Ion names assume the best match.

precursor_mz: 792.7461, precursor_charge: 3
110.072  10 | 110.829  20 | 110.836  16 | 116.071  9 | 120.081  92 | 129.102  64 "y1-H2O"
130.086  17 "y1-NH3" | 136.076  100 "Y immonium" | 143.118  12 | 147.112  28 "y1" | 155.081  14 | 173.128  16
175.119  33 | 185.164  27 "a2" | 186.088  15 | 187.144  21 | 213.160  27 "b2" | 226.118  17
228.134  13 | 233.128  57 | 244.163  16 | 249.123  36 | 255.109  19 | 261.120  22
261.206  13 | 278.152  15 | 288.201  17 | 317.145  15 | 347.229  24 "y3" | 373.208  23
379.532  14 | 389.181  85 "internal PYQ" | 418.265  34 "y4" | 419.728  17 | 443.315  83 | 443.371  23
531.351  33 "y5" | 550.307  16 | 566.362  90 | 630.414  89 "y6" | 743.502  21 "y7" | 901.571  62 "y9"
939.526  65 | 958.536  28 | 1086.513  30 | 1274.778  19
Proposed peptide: VLN[Deamidated]GTVEEEDPYQGTIVLATVK
Probability correct: 65%
Not ruled out: VLNGTVEEEDPYQ[Deamidated]GTIVLATVK - 10%; VLNGTVEEEDPYQGTIVLATVK picked at isotope +1 - 10%

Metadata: The analysed material came from Homo sapiens. Proteins were digested with trypsin. Fragmentation was done with HCD.